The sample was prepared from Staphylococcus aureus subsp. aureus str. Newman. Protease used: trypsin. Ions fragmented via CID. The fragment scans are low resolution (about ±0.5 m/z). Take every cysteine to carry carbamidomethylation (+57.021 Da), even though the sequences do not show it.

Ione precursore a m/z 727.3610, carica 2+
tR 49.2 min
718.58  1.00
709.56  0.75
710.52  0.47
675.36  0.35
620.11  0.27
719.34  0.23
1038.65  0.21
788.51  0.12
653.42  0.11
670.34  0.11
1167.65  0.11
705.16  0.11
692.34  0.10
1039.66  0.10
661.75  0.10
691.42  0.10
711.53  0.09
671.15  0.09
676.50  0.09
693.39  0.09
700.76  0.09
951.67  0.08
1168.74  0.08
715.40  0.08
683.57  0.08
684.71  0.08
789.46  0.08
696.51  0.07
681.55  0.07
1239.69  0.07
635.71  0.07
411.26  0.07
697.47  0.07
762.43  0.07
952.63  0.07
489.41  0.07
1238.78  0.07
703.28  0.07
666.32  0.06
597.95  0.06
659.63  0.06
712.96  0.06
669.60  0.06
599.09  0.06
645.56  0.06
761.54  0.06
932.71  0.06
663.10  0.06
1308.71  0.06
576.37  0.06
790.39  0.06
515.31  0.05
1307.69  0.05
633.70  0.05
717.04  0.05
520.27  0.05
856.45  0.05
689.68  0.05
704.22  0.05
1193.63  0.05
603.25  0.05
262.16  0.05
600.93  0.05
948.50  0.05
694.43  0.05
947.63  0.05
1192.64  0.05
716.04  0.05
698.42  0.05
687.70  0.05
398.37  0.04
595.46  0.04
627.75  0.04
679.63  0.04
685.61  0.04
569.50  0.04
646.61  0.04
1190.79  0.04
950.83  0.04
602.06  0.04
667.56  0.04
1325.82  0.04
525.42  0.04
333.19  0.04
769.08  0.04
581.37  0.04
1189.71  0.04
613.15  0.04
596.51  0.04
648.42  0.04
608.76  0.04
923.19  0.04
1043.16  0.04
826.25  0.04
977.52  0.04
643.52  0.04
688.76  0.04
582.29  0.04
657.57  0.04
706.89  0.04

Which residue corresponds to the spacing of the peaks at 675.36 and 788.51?
The step is 113.15; leucine or isoleucine (L/I) has residue mass 113.08 and matches it.

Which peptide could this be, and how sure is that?
NTAESYLGEKVDK - 0.99

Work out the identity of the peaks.
262.16 y2, 398.37 b4-H2O, 489.41 y4, 620.11 y11^2, 666.32 b6, 670.34 y12^2, 675.36 y6, 676.50 y6 M+1, 718.58 parent-H2O^2, 762.43 b7-NH3, 788.51 y7, 789.46 y7 M+1, 948.50 b9-NH3, 951.67 y8, 1038.65 y9, 1039.66 y9 M+1, 1167.65 y10, 1168.74 y10 M+1, 1192.64 b11, 1238.78 y11, 1307.69 b12

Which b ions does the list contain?
b6, b11 and b12.

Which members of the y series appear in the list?
y2, y4, y6, y7, y8, y9, y10, y11 and y12.

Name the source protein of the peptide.
Chaperone protein DnaK (dnaK, A6QHC3), residues 99 to 111.